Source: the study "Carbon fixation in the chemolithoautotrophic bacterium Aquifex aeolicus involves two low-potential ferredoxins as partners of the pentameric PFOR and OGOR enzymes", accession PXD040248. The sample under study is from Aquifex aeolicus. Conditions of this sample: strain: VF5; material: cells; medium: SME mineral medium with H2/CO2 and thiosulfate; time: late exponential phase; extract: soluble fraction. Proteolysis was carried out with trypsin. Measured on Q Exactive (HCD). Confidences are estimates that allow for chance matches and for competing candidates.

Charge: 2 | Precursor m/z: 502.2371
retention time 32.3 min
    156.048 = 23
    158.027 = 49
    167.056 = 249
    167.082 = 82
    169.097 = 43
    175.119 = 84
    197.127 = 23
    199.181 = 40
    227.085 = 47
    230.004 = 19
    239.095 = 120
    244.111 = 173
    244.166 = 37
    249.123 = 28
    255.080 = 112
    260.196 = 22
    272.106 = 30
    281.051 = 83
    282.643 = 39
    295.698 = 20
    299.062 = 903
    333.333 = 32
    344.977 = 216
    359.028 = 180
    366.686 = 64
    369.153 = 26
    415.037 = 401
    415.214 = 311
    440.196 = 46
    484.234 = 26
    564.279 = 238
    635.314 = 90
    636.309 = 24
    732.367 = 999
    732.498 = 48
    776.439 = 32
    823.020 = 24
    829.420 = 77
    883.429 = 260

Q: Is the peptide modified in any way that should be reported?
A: Yes. The peptide carries the following: propionamide on C1.

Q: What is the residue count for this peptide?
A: Residues: 8.

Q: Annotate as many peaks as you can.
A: [(175.119, "y(1)"), (564.279, "y(4)"), (282.643, "y(4)++"), (635.314, "y(5)"), (732.367, "y(6)"), (366.686, "y(6)++"), (829.420, "y(7)"), (415.214, "y(7)++"), (272.106, "b(2)"), (440.196, "b(4)"), (244.111, "a(2)"), (169.097, "int(PA)")]

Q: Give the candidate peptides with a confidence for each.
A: C(+71.04)PPAPYER
Certainty: 90%

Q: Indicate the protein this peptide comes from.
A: NAD(P)/FAD-dependent oxidoreductase (ENJ61_01370, A0A7C5Q7P8), residues 205 to 212.